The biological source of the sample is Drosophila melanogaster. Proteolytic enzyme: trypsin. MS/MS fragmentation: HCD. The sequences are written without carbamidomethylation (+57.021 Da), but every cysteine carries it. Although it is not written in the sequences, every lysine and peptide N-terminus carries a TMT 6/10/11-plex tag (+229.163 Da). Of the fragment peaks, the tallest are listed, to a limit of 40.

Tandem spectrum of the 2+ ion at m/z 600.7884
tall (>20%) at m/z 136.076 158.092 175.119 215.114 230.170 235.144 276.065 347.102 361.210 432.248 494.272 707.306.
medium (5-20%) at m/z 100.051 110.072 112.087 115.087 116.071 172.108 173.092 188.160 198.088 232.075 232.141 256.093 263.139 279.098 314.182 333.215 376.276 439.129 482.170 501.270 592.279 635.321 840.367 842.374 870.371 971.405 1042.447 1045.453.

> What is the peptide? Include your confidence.
MACDYVGR
Confidence: 99%
Also possible: -

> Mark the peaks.
707.306 is b4+, 230.170 is tag ion, 136.076 is imm. Y, 494.272 is y4+, 175.119 is y1+, 347.102 is internal-ACD, 158.092 is y1-NH3+, 215.114 is y2-NH3+, 432.248 is b2+, 276.065 is internal-CD, 235.144 is internal-YV-CO, 361.210 is b1+, 333.215 is a1+, 112.087 is imm. R-NH3, 232.141 is y2+, 592.279 is b3+, 840.367 is y7+, 870.371 is b5+, 439.129 is internal-CDY, 842.374 is a5+, 263.139 is internal-YV, 232.075 is internal-AC, 279.098 is internal-DY, 314.182 is y3-NH3+